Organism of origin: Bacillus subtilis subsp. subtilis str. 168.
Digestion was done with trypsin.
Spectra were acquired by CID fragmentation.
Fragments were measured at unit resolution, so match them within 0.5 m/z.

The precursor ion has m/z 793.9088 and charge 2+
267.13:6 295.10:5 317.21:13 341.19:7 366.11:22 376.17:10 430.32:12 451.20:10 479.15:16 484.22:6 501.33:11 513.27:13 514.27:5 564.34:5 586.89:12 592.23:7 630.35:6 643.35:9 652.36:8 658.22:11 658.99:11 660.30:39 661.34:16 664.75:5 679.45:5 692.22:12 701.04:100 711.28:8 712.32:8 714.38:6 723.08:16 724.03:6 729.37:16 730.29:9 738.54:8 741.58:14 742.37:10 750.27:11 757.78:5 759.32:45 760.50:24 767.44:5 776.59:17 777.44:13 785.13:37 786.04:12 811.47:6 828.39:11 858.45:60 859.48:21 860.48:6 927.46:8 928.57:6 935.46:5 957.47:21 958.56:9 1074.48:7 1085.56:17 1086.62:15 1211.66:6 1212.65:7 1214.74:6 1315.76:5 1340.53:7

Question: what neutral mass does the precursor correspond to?
Neutral mass = 2 × (m/z − 1.00728) = 1585.803 Da.

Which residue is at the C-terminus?
Residue: lysine (K).

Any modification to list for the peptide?
The answer is no.

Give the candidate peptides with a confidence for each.
AAETEQVVVFHAGTK, 99%

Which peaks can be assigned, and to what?
858.45 y(8)
759.32 y(7)
660.30 y(6)
785.13 parent-H2O²⁺
760.50 y(7)+i
859.48 y(8)+i
957.47 y(9)
1085.56 y(10)
729.37 b(7)
723.08 y(13)²⁺
661.34 y(6)+i
479.15 y(9)²⁺
513.27 y(5)
658.22 y(12)²⁺
828.39 b(8)
376.17 y(4)
958.56 y(9)+i
730.29 b(7)+i
643.35 y(6)-NH3
711.28 b(7)-H2O
927.46 b(9)
1074.48 b(10)
1211.66 b(11)
630.35 b(6)
1214.74 y(11)
484.22 b(5)-H2O
811.47 b(8)-NH3
928.57 b(9)+i
514.27 y(5)+i
1315.76 y(12)